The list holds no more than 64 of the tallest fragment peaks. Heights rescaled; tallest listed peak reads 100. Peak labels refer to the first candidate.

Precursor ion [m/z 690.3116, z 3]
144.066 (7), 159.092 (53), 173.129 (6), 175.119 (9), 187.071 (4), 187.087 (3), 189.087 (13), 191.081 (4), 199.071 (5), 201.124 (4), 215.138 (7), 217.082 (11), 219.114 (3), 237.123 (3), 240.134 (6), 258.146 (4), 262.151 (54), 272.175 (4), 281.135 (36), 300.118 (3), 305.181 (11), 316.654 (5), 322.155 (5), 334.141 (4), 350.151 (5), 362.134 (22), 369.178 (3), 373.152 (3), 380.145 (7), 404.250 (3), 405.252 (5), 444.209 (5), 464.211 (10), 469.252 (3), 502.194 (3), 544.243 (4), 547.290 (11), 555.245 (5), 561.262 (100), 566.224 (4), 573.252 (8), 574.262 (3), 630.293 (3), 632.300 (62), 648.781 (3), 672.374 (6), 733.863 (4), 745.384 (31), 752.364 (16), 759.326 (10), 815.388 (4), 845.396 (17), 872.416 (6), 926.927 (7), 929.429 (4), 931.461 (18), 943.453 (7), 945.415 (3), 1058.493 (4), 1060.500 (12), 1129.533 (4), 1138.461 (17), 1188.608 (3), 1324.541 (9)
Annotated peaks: 159.09 (W immonium), 175.12 (y1), 187.07 (internal GE), 189.09 (a2), 199.07 (b2-H2O), 217.08 (b2), 240.13 (internal EK-H2O), 258.15 (internal EK), 262.15 (y2), 281.14 (y5++), 300.12 (internal PSD), 316.65 (y6++), 322.16 (internal YW-CO), 350.15 (internal YW), 362.13 (b3-H2O), 373.15 (internal WGE), 380.15 (b3), 444.21 (internal GEEK), 464.21 (y4), 502.19 (internal WGEE), 561.26 (y5), 566.22 (b4), 632.30 (y6), 745.38 (y7), 752.36 (y13++), 845.40 (y14++), 926.93 (y15++), 931.46 (y8), 1060.50 (y9), 1138.46 (b9), 1188.61 (y10), 1324.54 (b10)
Possible identities:
* DTYWGEEKEWLAPSDSR (0.99)
Chemical formula: C92H129N23O32
Precursor mass error: -2.1 ppm
Explained intensity: 78%
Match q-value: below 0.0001
Protein match: Catalase-peroxidase (katG, A1B4Z0)
Measured neutral mass: 2067.913 Da
Order taken from the database: D1-T2, G5-E7, S14-D15

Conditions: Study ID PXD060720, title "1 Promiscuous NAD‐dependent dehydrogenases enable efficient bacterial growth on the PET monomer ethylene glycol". Source species: Paracoccus denitrificans SD1. Sample conditions: material: cells. Digestion: trypsin. Acquired on Orbitrap Exploris 480 with HCD.